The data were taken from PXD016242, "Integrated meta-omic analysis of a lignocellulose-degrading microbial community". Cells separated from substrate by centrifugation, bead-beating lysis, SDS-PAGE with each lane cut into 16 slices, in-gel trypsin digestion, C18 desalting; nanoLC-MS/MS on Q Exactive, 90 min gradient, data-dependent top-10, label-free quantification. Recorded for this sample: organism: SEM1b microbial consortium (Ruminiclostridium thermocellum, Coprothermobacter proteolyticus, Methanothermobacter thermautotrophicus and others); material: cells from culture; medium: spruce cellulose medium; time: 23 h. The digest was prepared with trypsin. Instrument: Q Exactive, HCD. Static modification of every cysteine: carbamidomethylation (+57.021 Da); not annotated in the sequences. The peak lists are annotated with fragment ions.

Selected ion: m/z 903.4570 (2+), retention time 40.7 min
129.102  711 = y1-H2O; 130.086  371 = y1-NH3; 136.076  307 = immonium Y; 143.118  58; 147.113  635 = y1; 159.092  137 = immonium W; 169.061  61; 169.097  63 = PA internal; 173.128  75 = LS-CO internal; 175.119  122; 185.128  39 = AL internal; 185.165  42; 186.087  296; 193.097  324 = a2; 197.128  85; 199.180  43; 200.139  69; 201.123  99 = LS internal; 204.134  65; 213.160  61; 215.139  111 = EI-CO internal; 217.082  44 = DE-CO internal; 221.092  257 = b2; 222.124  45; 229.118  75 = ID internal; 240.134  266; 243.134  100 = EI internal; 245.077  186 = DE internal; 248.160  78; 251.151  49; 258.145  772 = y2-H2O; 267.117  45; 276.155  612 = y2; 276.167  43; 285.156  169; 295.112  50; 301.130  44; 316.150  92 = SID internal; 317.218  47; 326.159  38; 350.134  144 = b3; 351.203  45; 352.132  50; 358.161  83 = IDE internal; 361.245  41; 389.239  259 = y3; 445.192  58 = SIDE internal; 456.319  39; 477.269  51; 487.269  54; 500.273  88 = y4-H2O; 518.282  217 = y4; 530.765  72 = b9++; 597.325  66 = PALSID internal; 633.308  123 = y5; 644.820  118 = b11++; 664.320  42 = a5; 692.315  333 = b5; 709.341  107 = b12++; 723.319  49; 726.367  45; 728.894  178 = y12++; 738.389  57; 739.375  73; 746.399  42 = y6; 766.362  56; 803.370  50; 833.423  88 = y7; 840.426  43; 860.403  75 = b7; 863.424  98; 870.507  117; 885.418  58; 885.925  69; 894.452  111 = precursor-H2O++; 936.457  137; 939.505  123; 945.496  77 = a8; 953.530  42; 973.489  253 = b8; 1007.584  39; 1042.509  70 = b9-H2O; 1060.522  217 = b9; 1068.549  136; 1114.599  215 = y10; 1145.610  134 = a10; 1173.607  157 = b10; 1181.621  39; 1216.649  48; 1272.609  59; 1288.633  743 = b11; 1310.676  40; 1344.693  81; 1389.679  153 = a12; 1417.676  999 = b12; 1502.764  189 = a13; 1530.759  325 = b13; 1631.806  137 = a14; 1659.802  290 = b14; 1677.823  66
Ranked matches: {"GYEWRPALSIDEIEK": 0.99}
PTMs: none
Calculated monoisotopic mass: 1804.8996 Da
Backbone bonds with an ion: 11 of 14
Order not shown by the fragments: G1-Y2, W4-R5, P6-A7